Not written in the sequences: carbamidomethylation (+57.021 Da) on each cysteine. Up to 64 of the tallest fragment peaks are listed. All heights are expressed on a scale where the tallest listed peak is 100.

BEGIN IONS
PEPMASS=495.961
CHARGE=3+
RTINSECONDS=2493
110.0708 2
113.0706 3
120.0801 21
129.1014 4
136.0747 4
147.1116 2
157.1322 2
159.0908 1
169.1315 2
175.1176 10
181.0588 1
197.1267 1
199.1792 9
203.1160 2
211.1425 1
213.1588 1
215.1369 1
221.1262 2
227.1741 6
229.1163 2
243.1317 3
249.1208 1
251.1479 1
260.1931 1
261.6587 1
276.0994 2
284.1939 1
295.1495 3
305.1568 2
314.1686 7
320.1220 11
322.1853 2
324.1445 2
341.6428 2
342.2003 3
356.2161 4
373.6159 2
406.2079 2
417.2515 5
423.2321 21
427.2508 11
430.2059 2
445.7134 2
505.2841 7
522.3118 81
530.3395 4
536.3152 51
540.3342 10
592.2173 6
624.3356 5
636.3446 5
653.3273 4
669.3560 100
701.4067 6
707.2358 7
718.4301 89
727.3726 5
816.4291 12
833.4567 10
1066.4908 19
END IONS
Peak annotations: 175.1176 [y1] | 522.3118 [y4] | 261.6587 [y4^2+] | 718.4301 [y6] | 833.4567 [y7] | 227.1741 [b2] | 356.2161 [b3] | 427.2508 [b4] | 540.3342 [b5] | 295.1495 [y2-NH3] | 505.2841 [y4-NH3] | 701.4067 [y6-NH3] | 816.4291 [y7-NH3] | 199.1792 [a2] | 169.1315 [internal PV-CO] | 197.1267 [internal PV] | 211.1425 [internal PL] | 215.1369 [internal LE-CO] | 229.1163 [internal ID] | 243.1317 [internal LE] | 251.1479 [internal LH] | 314.1686 [internal LEA] | 342.2003 [internal LID] | 110.0708 [H immonium]
Interpretation: LLEALIDPVPLHR
Posterior probability: 0.99
Lower-ranked matches: none
Mods: none; Molecular formula: C69H116N18O18; Theoretical neutral mass: 1484.8715 Da; Bonds covered: 8 of 12; From protein: SNU114 homolog (PPAR00522_LOCUS5421, A0A7S0YGH6); Location: 375-387; Observed mass: 1484.861 Da; Order not shown by the fragments: P8-V9, P10-H12

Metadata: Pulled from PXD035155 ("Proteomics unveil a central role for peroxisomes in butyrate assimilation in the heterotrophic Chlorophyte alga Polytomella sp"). The sample was taken from Polytomella sp. SAG 198.80. Enzymatic digestion was performed using trypsin. Recorded on Q Exactive HF.